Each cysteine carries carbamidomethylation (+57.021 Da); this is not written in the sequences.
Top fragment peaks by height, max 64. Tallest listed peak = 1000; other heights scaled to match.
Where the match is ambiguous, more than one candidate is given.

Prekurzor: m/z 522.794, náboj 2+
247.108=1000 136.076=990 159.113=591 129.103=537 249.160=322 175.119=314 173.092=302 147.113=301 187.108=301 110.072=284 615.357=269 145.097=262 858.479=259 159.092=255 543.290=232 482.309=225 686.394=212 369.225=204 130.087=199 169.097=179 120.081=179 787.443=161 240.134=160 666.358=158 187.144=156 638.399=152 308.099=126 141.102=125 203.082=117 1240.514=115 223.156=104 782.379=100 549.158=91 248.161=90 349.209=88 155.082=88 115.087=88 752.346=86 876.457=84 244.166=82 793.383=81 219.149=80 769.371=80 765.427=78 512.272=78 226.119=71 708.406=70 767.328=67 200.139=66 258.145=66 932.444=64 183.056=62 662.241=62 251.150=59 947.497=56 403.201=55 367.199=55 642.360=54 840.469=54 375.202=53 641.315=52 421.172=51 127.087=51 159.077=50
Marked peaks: a2 = 159.113 | b2-H2O = 169.097 | y1 = 175.119 | b2 = 187.108 | b3-H2O = 240.134 | b3 = 258.145 | y6 = 615.357 | y7 = 686.394 | y8 = 787.443 | y9-H2O = 840.469 | y9 = 858.479
Peptide matches: {"SVATAGGNIVR": "99%"}
PTMs: none
Molecular formula: C43H77N15O15
Share of listed intensity explained: 23%
Cleavages seen: 5 of 10
Neutral mass: 1043.573 Da

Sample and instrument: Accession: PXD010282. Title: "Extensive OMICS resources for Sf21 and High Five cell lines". Species in the dataset: Spodoptera frugiperda and Trichoplusia ni. Sample details: strain: Sf21; material: cells; extract: tryptic peptides, high pH reversed-phase prefractionated; method: MaxQuant Andromeda peak list, HCD FTMS. The digestion used trypsin. Fragments with a clear isotope pattern were recalculated as singly charged ions.